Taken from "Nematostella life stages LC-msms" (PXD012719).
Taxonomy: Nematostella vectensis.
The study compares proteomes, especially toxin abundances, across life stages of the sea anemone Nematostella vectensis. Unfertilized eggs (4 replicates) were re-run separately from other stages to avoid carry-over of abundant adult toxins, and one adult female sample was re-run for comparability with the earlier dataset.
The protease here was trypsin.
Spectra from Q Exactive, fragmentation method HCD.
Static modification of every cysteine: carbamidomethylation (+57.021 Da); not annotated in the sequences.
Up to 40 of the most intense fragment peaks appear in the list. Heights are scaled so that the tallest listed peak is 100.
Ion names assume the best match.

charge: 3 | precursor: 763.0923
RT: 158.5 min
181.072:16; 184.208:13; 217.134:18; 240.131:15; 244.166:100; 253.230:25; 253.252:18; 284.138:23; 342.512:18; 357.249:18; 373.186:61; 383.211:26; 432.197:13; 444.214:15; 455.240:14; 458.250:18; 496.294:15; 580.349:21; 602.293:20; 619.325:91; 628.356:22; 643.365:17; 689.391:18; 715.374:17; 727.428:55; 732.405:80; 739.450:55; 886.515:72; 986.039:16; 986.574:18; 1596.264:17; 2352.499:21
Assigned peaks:
244.166: y2 +PK
357.249: y3 +I
739.450: y6 +PWV
886.515: y7 +F
181.072: b1 +(carb)-H
619.325: b5
732.405: b6 +I
284.138: internal PW
373.186: internal PFQ
383.211: internal PWV
496.294: internal PWVI
Candidates:
1. (carb)-HPLEVIPTPFQVFPWVIPK - 40%
Precursor neutral mass: 2286.255 Da